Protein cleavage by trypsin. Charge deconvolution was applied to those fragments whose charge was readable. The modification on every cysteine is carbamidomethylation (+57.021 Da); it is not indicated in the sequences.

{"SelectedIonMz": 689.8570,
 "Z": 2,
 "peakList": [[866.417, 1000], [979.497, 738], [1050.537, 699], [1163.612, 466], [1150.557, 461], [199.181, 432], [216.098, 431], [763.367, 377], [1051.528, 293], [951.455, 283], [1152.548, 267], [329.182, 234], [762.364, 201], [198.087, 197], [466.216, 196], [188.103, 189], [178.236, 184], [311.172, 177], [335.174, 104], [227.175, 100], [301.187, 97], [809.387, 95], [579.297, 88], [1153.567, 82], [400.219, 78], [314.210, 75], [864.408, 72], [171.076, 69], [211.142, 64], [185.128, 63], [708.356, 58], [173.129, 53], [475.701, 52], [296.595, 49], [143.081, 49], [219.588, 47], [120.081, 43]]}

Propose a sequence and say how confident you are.
* NTLALGTELMGMK, probability 0.99

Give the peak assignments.
185.128 → int. LA
188.103 → a2
198.087 → b2-H2O
216.098 → b2
301.187 → a3
311.172 → b3-H2O
329.182 → b3
335.174 → y3
400.219 → b4
466.216 → y4
579.297 → y5
809.387 → y7
866.417 → y8
979.497 → y9
1050.537 → y10
1163.612 → y11

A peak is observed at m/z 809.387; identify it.
The annotation at m/z 809.387 is y7, which stands for the last 7 residues (TELMGMK), charge 1+.

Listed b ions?
b2, b3 and b4.

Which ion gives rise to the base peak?
The peak at m/z 866.417 is y8: the last 8 residues (GTELMGMK), charge 1+.

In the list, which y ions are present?
y3, y4, y5, y7, y8, y9, y10 and y11.